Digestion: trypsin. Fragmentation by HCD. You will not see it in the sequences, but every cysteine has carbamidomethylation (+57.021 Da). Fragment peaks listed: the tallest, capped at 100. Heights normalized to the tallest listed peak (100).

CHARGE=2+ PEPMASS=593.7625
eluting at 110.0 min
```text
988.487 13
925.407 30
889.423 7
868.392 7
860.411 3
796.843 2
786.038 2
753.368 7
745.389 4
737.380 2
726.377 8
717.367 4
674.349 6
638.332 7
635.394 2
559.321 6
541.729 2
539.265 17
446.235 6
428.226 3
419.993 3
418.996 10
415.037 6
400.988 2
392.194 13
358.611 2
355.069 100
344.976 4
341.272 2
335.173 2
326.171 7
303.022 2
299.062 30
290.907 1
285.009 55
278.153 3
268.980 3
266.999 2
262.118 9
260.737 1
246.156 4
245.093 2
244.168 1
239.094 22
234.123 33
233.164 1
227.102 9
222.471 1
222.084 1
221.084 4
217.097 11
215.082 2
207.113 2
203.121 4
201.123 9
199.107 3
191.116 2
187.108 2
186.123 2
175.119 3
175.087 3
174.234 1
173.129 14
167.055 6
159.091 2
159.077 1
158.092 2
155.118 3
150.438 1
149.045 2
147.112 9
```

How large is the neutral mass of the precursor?
1185.510 Da, obtained as 2 × (m/z − 1.00728).

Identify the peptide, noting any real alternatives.
NFGDDVFGGMK
Conf.: very high, 99%
Also possible: none

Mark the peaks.
147.112 y1 | 234.123 a2 | 245.093 b2-NH3 | 262.118 b2 | 278.153 y2 | 335.173 y3 | 392.194 y4 | 539.265 y5 | 638.332 y6 | 753.368 y7 | 868.392 y8 | 925.407 y9